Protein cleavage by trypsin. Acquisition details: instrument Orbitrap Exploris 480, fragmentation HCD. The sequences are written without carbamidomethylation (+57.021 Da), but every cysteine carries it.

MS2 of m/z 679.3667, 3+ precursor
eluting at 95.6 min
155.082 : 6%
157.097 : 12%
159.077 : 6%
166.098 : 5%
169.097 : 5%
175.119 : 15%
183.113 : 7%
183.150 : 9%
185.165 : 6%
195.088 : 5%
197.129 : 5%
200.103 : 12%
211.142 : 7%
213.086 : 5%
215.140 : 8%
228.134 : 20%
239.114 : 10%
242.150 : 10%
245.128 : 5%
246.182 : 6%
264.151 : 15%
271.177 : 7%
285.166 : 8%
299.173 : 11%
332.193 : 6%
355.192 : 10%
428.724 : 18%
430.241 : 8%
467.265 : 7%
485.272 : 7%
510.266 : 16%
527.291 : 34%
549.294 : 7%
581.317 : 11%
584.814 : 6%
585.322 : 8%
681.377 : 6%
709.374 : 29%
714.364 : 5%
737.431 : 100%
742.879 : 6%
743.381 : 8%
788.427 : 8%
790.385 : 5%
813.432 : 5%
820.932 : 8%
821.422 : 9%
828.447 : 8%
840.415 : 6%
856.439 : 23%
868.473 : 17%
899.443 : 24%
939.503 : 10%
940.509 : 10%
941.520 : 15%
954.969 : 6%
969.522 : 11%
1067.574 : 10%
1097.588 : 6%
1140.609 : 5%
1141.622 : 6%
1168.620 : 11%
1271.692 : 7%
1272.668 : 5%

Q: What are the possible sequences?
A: RQPAQQFLQAMPLPPGTR
Posterior probability: 99%
Close rivals: none close

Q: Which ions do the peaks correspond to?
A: int PG = 155.082 | int GT = 159.077 | int PA = 169.097 | y1 = 175.119 | int PL-CO = 183.150 | int AQ = 200.103 | int PL = 211.142 | int LQ = 242.150 | y5++ = 264.151 | b2 = 285.166 | b6++ = 355.192 | b7++ = 428.724 | y4 = 430.241 | b8++ = 485.272 | y5-NH3 = 510.266 | y5 = 527.291 | b9++ = 549.294 | b5 = 581.317 | b10++ = 584.814 | a6 = 681.377 | b6 = 709.374 | y7 = 737.431 | a7 = 828.447 | b7 = 856.439 | y8 = 868.473 | y9 = 939.503 | y17++ = 940.509 | b8 = 969.522 | y10 = 1067.574 | b9 = 1097.588 | b10 = 1168.620

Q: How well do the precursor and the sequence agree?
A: The calculated m/z is 679.3668, so the error is -0.1 ppm.

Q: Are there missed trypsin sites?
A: 1 in total, after R1.

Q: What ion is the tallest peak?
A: m/z 737.431 is labelled y7, which refers to the last 7 residues (PLPPGTR), charge 1+.